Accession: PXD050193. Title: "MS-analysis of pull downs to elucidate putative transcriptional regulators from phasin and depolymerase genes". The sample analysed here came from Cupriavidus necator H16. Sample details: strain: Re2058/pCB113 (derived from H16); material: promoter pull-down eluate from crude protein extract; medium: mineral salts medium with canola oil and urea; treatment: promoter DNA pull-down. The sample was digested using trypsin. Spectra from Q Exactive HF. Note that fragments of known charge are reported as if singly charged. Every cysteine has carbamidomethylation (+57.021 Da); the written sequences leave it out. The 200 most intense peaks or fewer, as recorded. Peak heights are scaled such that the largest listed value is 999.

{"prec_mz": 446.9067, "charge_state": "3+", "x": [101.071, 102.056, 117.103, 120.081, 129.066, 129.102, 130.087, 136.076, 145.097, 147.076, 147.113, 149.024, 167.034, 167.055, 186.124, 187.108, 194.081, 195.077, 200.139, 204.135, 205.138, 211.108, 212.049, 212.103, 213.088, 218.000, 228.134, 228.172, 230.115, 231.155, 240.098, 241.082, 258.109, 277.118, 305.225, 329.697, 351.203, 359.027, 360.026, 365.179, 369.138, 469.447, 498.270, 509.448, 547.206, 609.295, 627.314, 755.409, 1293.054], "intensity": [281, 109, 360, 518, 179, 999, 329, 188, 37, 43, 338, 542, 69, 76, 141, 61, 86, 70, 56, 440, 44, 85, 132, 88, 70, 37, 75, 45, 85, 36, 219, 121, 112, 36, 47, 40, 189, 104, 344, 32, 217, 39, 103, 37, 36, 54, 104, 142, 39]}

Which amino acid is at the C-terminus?
Lysine (K)

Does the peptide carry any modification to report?
Modifications to report: none.

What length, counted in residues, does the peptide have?
11 residues in total.

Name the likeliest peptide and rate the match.
VQEQVKEFFGK
Chance of being right: 99%
Alternatives: none

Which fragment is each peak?
147.11 y1+
204.14 y2+
351.20 y3+
498.27 y4+
627.31 y5+
755.41 y6+
228.13 b2+
129.10 y1-H2O+
130.09 y1-NH3+
186.12 y2-H2O+
187.11 y2-NH3+
211.11 b2-NH3+
200.14 a2+
101.07 immonium Q
102.06 immonium E
120.08 immonium F
205.14 y2+ isotope

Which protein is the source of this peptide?
Chaperone protein DnaK (dnaK, Q0K757), residues 350 to 360.

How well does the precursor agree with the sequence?
By calculation the m/z is 446.9066, which means an error of +0.2 ppm.